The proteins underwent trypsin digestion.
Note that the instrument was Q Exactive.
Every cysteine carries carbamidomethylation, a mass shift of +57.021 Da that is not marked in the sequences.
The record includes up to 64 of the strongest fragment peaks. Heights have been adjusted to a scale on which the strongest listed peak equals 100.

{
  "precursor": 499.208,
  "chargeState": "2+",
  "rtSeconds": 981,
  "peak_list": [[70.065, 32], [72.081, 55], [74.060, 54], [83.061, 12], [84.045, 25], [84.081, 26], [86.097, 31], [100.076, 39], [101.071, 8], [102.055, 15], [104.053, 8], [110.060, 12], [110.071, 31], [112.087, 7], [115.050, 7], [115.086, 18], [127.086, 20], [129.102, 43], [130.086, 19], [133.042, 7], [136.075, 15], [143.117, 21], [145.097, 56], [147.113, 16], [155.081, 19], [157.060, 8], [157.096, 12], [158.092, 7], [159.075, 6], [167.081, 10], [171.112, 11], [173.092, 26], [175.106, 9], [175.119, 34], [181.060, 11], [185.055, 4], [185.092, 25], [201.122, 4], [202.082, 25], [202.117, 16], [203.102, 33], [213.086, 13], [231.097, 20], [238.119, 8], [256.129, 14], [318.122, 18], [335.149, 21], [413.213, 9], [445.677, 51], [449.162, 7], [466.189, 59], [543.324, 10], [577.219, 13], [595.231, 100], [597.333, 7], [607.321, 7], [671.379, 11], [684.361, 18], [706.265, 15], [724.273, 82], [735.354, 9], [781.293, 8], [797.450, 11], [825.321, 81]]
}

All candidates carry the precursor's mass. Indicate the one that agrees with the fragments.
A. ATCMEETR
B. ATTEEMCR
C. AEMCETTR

The answer is ATTEEMCR, option B. The number of matched b and y ions is 3 for A, 7 for B and 1 for C.

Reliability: very strong, 99%
What each peak is:
| m/z | ion |
|---|---|
| 74.060 | T immonium |
| 84.045 | E-H2O immonium |
| 102.055 | E immonium |
| 104.053 | M immonium |
| 112.087 | R-NH3 immonium |
| 133.042 | C(cam) immonium |
| 145.097 | a2 |
| 155.081 | b2-H2O |
| 158.092 | y1-NH3 |
| 173.092 | b2 |
| 175.119 | y1 |
| 256.129 | b3-H2O |
| 318.122 | y2-NH3 |
| 335.149 | y2 |
| 449.162 | y3-NH3 |
| 466.189 | y3 |
| 577.219 | y4-H2O |
| 595.231 | y4 |
| 706.265 | y5-H2O |
| 724.273 | y5 |
| 825.321 | y6 |